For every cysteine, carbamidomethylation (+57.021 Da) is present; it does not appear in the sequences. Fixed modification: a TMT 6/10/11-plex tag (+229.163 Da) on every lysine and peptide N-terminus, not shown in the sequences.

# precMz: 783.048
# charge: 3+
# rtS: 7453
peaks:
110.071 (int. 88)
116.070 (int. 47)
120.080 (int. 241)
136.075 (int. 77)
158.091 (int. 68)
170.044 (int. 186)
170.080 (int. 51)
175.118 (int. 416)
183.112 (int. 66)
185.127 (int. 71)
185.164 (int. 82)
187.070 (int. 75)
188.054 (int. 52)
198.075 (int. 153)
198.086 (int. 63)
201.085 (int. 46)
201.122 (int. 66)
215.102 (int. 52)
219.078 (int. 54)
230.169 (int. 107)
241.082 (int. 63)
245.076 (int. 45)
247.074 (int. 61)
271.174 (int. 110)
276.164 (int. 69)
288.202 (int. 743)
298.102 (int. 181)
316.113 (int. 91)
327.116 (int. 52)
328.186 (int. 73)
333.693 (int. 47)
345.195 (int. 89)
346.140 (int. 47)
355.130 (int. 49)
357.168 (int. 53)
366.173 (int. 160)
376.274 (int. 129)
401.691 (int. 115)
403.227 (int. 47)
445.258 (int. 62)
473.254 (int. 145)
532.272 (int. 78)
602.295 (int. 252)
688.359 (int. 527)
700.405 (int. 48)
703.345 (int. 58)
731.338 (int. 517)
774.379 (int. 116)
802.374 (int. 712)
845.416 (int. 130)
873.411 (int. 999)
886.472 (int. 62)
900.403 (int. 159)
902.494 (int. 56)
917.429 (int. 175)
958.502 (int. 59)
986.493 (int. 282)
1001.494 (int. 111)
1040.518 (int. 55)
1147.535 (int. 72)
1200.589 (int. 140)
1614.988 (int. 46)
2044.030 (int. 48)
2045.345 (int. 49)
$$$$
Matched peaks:
ion	m/z
y1	175.118
y2	288.202
y3	403.227
y4	532.272
y6	688.359
y8	917.429
y10	1147.535
b1	345.195
b2	473.254
b3	602.295
b4	731.338
b5	802.374
b6	873.411
b7	986.493
b9	1200.589
y1-NH3	158.091
y2-NH3	271.174
y8-NH3	900.403
a2	445.258
a4	703.345
a5	774.379
a6	845.416
a7	958.502
AL internal	185.127
EA internal	201.085
VD internal	215.102
DM-CO internal	219.078
ED internal	245.076
DM internal	247.074
LVD internal	328.186
VDM internal	346.140
tag ion	230.169
Assignment: DQQ[Deamidated]EAALVDMVNDGVEDLR
Certainty: 98%
Alternative assignments: -
Calculated mass: 2346.1212 Da
Share of listed intensity explained: 70%
Backbone bonds with an ion: 14 of 18
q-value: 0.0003
Residues the ladder does not order: V8-D9, M10-V11, N12-D13, G14-V15

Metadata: The origin of the sample is Homo sapiens. Conditions of this sample: strain: HuCCT1; material: biliary tract cancer cells; extract: whole proteome. Digested with trypsin. Mass spectrometer used: Q Exactive.